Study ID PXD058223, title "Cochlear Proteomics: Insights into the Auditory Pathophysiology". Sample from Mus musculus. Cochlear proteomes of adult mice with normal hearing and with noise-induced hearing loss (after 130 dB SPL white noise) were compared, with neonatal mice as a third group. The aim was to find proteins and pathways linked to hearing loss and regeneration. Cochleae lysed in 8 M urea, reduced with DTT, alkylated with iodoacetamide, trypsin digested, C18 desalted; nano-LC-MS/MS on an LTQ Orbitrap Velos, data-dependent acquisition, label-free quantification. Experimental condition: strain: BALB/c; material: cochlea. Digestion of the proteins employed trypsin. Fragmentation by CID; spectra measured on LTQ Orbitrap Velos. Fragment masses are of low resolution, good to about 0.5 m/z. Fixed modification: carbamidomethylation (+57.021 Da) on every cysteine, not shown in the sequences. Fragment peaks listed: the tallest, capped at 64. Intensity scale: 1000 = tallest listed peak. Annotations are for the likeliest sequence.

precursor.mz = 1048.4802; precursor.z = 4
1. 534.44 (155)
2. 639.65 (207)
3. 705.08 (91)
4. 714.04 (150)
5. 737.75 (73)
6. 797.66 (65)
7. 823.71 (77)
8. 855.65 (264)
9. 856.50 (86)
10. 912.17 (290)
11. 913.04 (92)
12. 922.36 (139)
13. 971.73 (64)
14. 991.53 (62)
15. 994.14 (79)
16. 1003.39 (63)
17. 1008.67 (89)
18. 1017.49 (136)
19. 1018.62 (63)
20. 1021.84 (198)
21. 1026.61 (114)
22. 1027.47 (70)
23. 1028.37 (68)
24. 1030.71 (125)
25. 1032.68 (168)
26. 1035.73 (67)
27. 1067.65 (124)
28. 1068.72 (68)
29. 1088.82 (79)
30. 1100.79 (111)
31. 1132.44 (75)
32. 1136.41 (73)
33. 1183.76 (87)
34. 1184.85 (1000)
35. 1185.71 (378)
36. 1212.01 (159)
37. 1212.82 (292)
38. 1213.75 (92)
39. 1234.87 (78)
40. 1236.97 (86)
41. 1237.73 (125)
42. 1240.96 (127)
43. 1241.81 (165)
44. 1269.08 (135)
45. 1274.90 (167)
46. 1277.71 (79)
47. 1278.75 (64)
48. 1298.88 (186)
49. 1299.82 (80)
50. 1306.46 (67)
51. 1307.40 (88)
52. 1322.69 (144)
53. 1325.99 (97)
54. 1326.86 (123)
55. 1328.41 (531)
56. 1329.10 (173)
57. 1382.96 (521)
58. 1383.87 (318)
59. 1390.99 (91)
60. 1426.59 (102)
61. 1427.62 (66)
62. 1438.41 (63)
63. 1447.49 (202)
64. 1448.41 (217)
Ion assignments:
y17²⁺	1008.67
y19²⁺	1100.79
y20²⁺	1136.41
y21²⁺	1184.85
y22²⁺	1240.96
y23²⁺	1298.88
y25²⁺	1382.96
y25³⁺	922.36
y34³⁺	1274.90
y35³⁺	1328.41
b12	1426.59
b12²⁺	714.04
b15²⁺	855.65
b16²⁺	912.17
b12 isotope	1427.62
Candidate: AHCLSEVEHDTM[Oxidation]PADLPAIAADFVEDQEVCKNYAEAK with an M+1 precursor (confidence 0.75)